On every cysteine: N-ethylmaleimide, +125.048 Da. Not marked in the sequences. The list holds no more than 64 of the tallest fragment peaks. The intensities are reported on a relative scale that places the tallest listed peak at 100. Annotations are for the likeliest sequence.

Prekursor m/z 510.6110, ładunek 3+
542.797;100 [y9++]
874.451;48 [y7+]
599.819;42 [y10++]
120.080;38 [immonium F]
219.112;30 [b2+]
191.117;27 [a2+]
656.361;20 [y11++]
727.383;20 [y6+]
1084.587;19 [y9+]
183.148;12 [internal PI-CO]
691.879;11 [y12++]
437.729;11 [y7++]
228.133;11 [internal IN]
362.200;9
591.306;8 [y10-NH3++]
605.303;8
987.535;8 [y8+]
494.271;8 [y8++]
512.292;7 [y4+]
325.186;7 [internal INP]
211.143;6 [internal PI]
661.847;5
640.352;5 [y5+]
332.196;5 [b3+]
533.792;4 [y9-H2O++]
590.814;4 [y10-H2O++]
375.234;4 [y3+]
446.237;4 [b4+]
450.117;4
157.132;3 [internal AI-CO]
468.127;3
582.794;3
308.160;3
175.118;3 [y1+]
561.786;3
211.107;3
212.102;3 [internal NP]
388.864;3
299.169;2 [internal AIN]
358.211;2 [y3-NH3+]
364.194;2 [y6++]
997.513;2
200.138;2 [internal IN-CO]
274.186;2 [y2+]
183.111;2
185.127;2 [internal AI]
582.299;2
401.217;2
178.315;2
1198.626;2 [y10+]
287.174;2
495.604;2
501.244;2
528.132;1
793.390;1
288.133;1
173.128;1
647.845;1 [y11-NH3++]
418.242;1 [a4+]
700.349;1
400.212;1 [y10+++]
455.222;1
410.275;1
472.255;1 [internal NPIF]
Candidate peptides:
  FAINPIFSQHTVR, near certain
Chemical formula: C71H108N20O18
Calculated monoisotopic mass: 1528.8150 Da
Error: -2.5 ppm
Matched intensity: 88%
Backbone bonds with an ion: 12 of 12
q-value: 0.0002
Precursor neutral mass: 1528.811 Da
Residues the ladder does not order: none

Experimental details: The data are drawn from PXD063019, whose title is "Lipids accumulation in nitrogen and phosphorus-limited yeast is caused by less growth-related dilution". Species listed for the study: Yarrowia lipolytica and Rhodotorula toruloides. Experimental condition: strain: IFO0880; material: cells; method: label-free data-dependent acquisition, Orbitrap Fusion Lumos. Protein digestion was performed with trypsin. Which fragmentation method? HCD.